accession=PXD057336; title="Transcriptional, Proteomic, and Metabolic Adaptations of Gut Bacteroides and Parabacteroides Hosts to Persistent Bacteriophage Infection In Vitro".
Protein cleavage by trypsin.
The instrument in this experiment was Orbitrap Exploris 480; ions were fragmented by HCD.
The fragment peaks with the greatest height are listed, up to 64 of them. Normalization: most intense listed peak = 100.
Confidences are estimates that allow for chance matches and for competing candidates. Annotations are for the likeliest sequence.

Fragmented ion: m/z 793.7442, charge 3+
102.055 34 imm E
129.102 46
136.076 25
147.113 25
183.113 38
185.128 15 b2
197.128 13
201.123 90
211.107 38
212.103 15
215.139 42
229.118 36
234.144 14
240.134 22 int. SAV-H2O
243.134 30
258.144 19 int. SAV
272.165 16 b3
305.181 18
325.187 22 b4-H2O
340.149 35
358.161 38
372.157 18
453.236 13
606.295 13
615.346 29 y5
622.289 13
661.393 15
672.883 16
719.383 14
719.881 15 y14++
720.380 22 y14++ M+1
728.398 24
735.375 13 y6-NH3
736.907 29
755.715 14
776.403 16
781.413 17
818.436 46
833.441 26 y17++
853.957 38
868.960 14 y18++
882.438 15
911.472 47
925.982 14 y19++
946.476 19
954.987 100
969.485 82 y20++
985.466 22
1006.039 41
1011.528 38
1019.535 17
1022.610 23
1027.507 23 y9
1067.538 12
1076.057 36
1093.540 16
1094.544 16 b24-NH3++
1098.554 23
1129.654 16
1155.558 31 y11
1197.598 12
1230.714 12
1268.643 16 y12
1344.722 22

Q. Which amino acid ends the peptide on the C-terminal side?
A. Arginine, symbol R.

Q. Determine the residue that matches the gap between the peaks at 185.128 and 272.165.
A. The match is serine (S): gap 87.037, residue mass 87.032.

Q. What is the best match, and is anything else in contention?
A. LASAVSNAGGLGLLGAGSMHPETLR [fairly confident, 90%]
Further peaks fit a co-eluting peptide: EVELSDAYQNTGAQLVKEVASK [z=3] - y1 147.113, b2 229.118, y2 234.144, y3 305.181, b3 358.161, y6 661.393, y11 1129.654, y12 1230.714